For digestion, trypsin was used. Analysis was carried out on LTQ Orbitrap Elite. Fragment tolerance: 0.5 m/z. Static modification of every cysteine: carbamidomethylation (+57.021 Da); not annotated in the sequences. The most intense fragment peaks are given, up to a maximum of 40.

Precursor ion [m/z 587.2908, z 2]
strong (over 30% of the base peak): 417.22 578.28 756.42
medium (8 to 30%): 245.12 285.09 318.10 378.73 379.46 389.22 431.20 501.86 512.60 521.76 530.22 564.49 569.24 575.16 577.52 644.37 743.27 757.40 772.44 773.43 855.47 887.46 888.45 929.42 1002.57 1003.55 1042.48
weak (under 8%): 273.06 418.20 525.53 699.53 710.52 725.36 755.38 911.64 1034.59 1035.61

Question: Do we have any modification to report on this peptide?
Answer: No, none.

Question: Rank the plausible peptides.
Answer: GQGGTEGGVGELI
Match probability: 0.99

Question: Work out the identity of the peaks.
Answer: 245.12: y2, 431.20: y4, 530.22: b6 or y5, 569.24: b7-H2O, 578.28: prec-H2O(2+), 644.37: y7, 725.36: b9-H2O, 743.27: b9, 755.38: y8-H2O, 773.43: y8, 929.42: b11, 1042.48: b12

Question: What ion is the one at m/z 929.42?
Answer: Peak m/z 929.42 -> b11: the first 11 residues (GQGGTEGGVGE), charge 1+.

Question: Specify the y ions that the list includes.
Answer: y2, y4, y7 and y8.